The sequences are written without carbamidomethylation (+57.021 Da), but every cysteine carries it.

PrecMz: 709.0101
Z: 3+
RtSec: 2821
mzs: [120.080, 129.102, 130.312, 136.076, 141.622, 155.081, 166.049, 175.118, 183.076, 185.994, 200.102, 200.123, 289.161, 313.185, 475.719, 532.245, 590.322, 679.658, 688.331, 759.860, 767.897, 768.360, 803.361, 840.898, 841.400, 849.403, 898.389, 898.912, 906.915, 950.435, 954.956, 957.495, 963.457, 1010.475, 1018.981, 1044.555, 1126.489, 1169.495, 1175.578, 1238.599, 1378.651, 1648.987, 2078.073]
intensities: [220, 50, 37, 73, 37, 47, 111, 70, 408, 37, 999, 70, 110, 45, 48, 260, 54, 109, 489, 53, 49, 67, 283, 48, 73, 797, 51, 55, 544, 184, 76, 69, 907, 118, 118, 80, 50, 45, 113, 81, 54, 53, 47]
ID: AQIDYRPLSMFDGVNENR, very strong, 99%
PTMs: none; Formula: C91H141N27O30S; Calculated monoisotopic mass: 2124.0058 Da; Precursor error: +1.2 ppm; Explained intensity: 82%; Source protein: Kinesin-like protein (KLP-7, Q8MYB5); Position in protein: 303-320; Taxon: Caenorhabditis elegans
Peaks accounted for:
175.118,y1
289.161,y2
532.245,y4
688.331,y6
803.361,y7
950.435,y8
475.719,y8^2
1378.651,y12
849.403,y14^2
906.915,y15^2
963.457,y16^2
200.102,b2
313.185,b3
1044.555,b9
1175.578,b10
840.898,y14-NH3^2
954.956,y16-NH3^2
1018.981,y17-NH3^2
183.076,b2-NH3
120.080,immonium F
136.076,immonium Y
841.400,y14-NH3^2 13C

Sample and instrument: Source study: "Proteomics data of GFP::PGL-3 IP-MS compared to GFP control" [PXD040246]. Source organism: Caenorhabditis elegans. Sample conditions: material: embryos; treatment: heat stress (26 °C); extract: GFP-Trap immunoprecipitation. Peptides were produced with trypsin as the protease. Acquisition details: instrument Orbitrap Exploris 480, fragmentation HCD.